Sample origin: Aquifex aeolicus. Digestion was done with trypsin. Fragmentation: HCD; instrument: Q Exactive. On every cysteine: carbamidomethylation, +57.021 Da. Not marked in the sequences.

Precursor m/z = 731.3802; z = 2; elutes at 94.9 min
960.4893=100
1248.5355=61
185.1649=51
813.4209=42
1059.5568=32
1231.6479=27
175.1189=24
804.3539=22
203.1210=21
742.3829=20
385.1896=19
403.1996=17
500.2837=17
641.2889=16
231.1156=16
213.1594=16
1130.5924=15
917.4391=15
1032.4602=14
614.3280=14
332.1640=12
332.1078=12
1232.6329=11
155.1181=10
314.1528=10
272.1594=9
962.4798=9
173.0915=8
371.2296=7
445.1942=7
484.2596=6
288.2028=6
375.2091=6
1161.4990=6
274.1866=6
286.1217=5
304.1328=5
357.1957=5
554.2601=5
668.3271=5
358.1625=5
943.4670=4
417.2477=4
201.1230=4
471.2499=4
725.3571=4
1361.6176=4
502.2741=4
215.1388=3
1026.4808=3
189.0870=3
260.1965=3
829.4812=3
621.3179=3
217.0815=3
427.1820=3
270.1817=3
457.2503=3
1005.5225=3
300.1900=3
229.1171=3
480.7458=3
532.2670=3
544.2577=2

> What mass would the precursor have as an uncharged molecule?
1460.746 Da = 2 × (m/z − 1.00728).

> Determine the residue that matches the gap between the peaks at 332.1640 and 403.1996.
It works out to 71.0356, which fits alanine (A) (residue mass 71.0371).

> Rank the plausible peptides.
VMTAVFAQNPEVR, probability 99%

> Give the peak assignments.
173.0915 → int(TA)
175.1189 → y1+
201.1230 → int(EV-CO)
203.1210 → a2+
229.1171 → int(EV)
231.1156 → b2+
272.1594 → int(TAV)
274.1866 → y2+
286.1217 → int(MTA-H2O)
304.1328 → int(MTA)
314.1528 → b3-H2O+
332.1640 → b3+
385.1896 → b4-H2O+
403.1996 → b4+
480.7458 → y8++
484.2596 → b5-H2O+
500.2837 → y4+
502.2741 → b5+
614.3280 → y5+
725.3571 → y6-NH3+
742.3829 → y6+
813.4209 → y7+
943.4670 → y8-NH3+
960.4893 → y8+
962.4798 → b9+
1059.5568 → y9+
1130.5924 → y10+
1231.6479 → y11+
Likely also present: VISEDLYSTYDR, 2+, precursor 730.85. Ions: b2+ 213.1594, b3+ 300.1900, b5+ 544.2577, y4+ 554.2601, y5+ 641.2889, y6+ 804.3539, y7+ 917.4391, y8+ 1032.4602, y9+ 1161.4990, y10+ 1248.5355, y11+ 1361.6176